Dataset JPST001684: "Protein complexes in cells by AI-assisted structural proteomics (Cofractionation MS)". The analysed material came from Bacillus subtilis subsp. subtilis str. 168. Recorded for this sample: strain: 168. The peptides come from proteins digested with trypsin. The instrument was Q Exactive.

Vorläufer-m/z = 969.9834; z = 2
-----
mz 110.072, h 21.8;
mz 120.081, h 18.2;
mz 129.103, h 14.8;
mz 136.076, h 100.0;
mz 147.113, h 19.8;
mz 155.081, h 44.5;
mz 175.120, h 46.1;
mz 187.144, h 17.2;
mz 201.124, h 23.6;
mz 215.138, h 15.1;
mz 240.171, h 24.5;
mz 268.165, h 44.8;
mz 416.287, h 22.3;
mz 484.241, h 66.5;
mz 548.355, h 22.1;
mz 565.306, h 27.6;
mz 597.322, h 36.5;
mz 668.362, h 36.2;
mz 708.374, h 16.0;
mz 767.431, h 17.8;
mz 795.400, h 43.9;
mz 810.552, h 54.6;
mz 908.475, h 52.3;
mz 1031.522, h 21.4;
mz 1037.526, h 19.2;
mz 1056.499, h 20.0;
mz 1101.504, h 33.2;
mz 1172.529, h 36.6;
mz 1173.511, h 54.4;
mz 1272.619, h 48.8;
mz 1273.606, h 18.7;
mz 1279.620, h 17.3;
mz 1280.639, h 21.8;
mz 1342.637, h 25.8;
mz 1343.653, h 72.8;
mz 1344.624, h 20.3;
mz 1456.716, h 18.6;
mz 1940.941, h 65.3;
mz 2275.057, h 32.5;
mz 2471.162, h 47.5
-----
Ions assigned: {"175.120": "y1 +R", "1101.504": "y8", "1172.529": "y9 +A", "1342.637": "y11 +AV", "155.081": "b2 +PG", "268.165": "b3 +I", "484.241": "b5 +SE", "597.322": "b6 +I", "668.362": "b7 +A", "767.431": "b8 +V", "240.171": "a3", "120.081": "immonium F", "136.076": "immonium Y"}
Top candidate: PGISEIAVANELEFYMR
Probability: 99%
Precursor error: -1.8 ppm; Explained intensity: 39%; Taxon: Bacillus subtilis; Measured neutral mass: 1937.952 Da; Residues whose order the peaks leave open: P1-G2, S4-E5, N10-M16